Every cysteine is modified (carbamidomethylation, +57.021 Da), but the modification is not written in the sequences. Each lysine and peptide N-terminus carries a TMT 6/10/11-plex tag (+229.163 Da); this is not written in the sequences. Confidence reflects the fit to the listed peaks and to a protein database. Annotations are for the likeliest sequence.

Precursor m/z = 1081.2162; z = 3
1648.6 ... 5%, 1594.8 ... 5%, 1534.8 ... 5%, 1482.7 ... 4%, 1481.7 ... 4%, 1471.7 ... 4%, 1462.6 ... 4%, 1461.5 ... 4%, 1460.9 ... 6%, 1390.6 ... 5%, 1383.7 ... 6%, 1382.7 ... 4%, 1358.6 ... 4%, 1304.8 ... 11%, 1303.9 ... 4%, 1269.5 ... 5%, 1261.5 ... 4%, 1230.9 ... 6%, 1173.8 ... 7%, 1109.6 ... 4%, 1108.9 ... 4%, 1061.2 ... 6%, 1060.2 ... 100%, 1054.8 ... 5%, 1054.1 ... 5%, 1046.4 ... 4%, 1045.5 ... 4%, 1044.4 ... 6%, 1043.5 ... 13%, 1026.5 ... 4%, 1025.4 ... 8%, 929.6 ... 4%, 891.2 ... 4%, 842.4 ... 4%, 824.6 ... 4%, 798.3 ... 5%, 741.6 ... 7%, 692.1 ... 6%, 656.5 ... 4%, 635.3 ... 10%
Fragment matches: 635.3 y5 | 1025.4 y8 | 1261.5 y10 | 1390.6 y11 | 1461.5 y12 | 656.5 b4 | 842.4 b6 | 929.6 b7 | 1043.5 b8 | 1269.5 b10 | 1382.7 b11 | 1481.7 b12 | 1594.8 b13 | 1173.8 b19++ | 1044.4 b8 isotope | 1482.7 b12 isotope
Potential peptides: {"ALLEGESNPEIVIWAEHVENM(+15.99)PSEFR": 0.99}
Modified residues: oxidation on M21
Precursor mass error: +9.4 ppm
Bonds covered: 14 of 25
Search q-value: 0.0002
From protein: Synemin (SYNM, O15061)
Taxon: Homo sapiens
Observed mass: 3240.627 Da
Stretches of unproven order: A1-E4, G5-E6, P9-E10, H17-V18, N20-M21, P22-R26

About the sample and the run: organism=Homo sapiens. Sample details: material: formalin-fixed paraffin-embedded tumour tissue; clinical group: soft tissue sarcoma; mixed: 10 sarcoma patient samples plus pooled reference; fraction: high-pH fraction 05. enzyme=trypsin. Run on Orbitrap Fusion Lumos, fragmented with CID. Expect fragment mass errors of up to 0.5 m/z.